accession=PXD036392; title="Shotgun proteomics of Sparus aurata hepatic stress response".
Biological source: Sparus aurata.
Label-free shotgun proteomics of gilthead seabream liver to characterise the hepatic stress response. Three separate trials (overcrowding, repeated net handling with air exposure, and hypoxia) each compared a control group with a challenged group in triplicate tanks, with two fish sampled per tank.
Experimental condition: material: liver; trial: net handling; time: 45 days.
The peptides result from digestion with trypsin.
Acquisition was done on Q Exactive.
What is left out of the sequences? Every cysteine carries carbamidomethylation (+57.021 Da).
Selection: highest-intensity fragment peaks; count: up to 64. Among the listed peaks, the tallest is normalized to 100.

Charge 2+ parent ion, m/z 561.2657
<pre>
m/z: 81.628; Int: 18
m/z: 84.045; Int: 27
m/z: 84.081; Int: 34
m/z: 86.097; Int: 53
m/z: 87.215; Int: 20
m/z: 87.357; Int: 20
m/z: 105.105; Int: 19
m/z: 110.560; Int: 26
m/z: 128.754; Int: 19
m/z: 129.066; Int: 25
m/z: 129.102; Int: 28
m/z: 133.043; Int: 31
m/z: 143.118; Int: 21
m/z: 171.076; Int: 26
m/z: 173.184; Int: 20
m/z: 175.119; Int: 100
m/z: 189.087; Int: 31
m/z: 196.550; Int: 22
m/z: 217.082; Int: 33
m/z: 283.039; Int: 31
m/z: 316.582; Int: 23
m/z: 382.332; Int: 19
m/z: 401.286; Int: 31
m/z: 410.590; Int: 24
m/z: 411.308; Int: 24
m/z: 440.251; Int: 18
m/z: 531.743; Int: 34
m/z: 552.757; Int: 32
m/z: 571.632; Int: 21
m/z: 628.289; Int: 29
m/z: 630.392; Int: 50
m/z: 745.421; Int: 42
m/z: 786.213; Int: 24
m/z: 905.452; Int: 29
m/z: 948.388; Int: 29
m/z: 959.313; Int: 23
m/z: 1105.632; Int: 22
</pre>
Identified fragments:
y1	175.12
y3	401.29
y5	630.39
y6	745.42
y7	905.45
b2	217.08
a2	189.09
prec-NH3^2	552.76
immonium Q-NH3	84.05
immonium L/I	86.10
immonium C(cam)	133.04
Top candidate: TDCDTQLIR
Confidence in the match: high
Monoisotopic mass: 1120.5183 Da
Precursor mass error: -1.3 ppm
Intensity explained: 43%
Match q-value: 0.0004
Organism: Sparus aurata
Neutral mass: 1120.517 Da